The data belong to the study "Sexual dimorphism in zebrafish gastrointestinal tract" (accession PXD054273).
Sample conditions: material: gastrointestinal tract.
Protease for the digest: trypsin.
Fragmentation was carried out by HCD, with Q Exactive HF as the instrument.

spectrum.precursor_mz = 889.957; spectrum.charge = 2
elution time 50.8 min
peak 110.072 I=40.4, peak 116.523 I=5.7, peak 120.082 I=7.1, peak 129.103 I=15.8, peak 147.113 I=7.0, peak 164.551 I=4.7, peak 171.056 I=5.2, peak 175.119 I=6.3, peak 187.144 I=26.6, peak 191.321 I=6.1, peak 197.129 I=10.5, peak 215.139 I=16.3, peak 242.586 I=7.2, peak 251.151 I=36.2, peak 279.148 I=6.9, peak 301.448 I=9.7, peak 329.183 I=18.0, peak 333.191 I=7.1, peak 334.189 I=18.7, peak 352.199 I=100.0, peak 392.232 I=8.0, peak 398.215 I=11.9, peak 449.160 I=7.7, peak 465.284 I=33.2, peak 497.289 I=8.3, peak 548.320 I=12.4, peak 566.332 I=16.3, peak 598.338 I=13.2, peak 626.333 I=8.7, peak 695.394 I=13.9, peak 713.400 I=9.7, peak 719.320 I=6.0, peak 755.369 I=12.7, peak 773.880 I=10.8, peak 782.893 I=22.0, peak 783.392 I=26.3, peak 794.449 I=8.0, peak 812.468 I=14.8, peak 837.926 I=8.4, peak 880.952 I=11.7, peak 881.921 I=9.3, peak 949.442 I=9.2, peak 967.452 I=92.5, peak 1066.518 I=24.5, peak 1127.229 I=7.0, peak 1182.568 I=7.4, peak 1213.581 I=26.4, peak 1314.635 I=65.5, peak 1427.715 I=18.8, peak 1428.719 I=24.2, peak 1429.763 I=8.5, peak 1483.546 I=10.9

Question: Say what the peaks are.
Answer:
b(3): 352.20
y(9): 967.45
y(12): 1314.64
Imm-H: 110.07
internal IH: 251.15
b(4): 465.28
a(2): 187.14
y(11): 1213.58
y(14)²⁺ 13C: 783.39
y(10): 1066.52
y(13) 13C: 1428.72
y(14)²⁺: 782.89
y(13): 1427.72
b(3)-H2O: 334.19
b(2): 215.14
b(5): 566.33
y(1)-H2O: 129.10
b(7): 812.47
b(6)-H2O: 695.39
y(7): 755.37
b(5)-H2O: 548.32
y(4): 398.22
parent-H2O²⁺: 880.95
b(2)-H2O: 197.13
b(6): 713.40
y(9)-H2O: 949.44
y(6): 626.33
y(5): 497.29
Imm-F: 120.08
y(1): 147.11

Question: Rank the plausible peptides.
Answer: TIHLTFVPDEEVGGHK
Estimated confidence: 0.99
Other possibilities: -